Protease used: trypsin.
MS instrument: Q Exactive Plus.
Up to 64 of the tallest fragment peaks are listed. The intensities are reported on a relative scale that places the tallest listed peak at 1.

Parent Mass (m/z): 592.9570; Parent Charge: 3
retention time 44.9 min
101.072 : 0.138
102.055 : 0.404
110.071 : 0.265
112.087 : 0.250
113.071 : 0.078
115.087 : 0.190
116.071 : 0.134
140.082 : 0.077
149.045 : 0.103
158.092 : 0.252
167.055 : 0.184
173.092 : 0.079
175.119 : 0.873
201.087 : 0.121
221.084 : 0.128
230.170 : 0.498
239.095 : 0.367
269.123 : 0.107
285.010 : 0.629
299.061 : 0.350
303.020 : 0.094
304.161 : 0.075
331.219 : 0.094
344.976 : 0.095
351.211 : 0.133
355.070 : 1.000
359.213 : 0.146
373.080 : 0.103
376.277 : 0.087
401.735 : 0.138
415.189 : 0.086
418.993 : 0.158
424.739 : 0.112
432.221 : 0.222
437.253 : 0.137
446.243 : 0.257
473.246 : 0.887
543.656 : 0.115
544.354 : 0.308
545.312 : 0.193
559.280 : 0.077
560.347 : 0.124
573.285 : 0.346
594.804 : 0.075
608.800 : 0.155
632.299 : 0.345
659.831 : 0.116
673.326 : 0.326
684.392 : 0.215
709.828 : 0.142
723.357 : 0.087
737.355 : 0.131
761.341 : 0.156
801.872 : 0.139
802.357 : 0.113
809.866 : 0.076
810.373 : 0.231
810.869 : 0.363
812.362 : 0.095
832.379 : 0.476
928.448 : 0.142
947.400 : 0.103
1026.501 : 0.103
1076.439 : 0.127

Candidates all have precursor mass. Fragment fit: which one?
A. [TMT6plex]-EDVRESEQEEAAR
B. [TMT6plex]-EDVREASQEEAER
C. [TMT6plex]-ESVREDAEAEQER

The answer is C, [TMT6plex]-ESVREDAEAEQER.

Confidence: 99%
Fragment assignments:
mz,ion
175.119,y1
304.161,y2
432.221,y3
632.299,y5
761.341,y6
832.379,y7
947.400,y8
1076.439,y9
709.828,y12^2
359.213,b1
446.243,b2
545.312,b3
351.211,b4^2
473.246,b6^2
573.285,b8^2
608.800,b9^2
673.326,b10^2
737.355,b11^2
801.872,b12^2
158.092,y1-NH3
415.189,y3-NH3
684.392,b4-NH3
928.448,b6-NH3
331.219,a1
173.092,int. AE-CO
201.087,int. AE
101.072,imm(Q)
102.055,imm(E)
112.087,imm(R-NH3)
230.170,cleaved tag